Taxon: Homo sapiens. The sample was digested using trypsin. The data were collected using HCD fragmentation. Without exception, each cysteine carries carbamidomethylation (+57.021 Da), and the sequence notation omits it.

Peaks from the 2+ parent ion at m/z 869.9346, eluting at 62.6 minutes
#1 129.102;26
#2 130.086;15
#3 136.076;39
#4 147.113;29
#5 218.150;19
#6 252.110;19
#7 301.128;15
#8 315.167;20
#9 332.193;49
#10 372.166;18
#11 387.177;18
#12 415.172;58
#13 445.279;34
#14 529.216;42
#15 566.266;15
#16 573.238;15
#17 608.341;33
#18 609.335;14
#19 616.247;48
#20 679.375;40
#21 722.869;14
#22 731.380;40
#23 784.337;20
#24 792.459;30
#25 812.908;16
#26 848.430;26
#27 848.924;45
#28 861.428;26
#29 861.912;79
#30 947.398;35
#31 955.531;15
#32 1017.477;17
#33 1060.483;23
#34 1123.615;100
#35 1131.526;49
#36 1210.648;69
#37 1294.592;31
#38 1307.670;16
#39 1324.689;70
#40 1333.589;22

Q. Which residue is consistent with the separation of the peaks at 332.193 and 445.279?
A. The observed gap, 113.086, agrees with the residue mass of leucine or isoleucine (L/I), 113.084.

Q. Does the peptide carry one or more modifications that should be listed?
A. Yes, the peptide has carbamylation on the N-terminus.

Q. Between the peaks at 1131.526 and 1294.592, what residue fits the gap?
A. The spacing of 163.066 matches tyrosine (Y), whose residue mass is 163.063.

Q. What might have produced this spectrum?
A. [Carbamyl]-AYHNSPAYLAYINAK [99%]

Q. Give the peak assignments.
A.
y1-H2O: 129.10
y1-NH3: 130.09
Imm-Y: 136.08
y1: 147.11
y2: 218.15
internal-HN: 252.11
internal-YH: 301.13
y3-NH3: 315.17
y3: 332.19
a3: 387.18
b3: 415.17
y4: 445.28
b4: 529.22
b10++: 566.27
y5: 608.34
b5: 616.25
y6: 679.38
y13-NH3++: 722.87
y13++: 731.38
b7: 784.34
y7: 792.46
y14++: 812.91
b8: 947.40
y8: 955.53
b9: 1060.48
y10: 1123.62
b10: 1131.53
y11: 1210.65
b11: 1294.59
y12-NH3: 1307.67
y12: 1324.69

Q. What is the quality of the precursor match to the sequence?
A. Against the calculated m/z of 869.9310, the error is +4.1 ppm.